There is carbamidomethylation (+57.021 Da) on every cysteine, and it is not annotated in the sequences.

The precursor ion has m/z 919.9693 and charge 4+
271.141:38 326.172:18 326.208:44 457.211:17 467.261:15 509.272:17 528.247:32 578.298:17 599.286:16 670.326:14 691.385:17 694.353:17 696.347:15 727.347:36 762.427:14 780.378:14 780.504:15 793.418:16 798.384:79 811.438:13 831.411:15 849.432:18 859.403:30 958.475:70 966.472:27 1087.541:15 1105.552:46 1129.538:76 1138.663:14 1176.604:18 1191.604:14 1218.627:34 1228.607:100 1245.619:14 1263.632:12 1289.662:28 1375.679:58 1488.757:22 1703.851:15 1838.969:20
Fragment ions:
| m/z | ion |
|---|---|
| 326.208 | y(3) |
| 271.141 | b(3) |
| 467.261 | b(5) |
| 727.347 | b(7) |
| 798.384 | b(8) |
| 966.472 | b(10) |
| 1129.538 | b(11) |
| 1228.607 | b(12) |
| 1375.679 | b(13) |
| 1488.757 | b(14) |
| 578.298 | b(6)-H2O |
| 780.378 | b(8)-H2O |
| 326.172 | int. PVE |
| 457.211 | int. PVEM |
| 528.247 | int. PVEMA |
| 691.385 | int. PAYVFL |
Best match: AAQPVEMAPAYVFLASQQASYITAEIVNATGGTPLP (0.90)
Mods: none
Chemical formula: C166H258N40O52S
Calculated mass: 3675.8494 Da
Bonds covered: 10 of 35
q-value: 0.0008
Precursor neutral mass: 3675.848 Da
Order not shown by the fragments: A1-Q3, P4-V5, E6-M7, P9-A10, A15-T33, P34-P36

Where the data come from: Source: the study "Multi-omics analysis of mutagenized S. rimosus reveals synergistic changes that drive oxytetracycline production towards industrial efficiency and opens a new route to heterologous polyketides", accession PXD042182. The sample analysed here came from Streptomyces rimosus subsp. rimosus. Experimental condition: material: cells. Protease: trypsin. Data acquired on Q Exactive HF. Note that fragments of known charge are reported as if singly charged.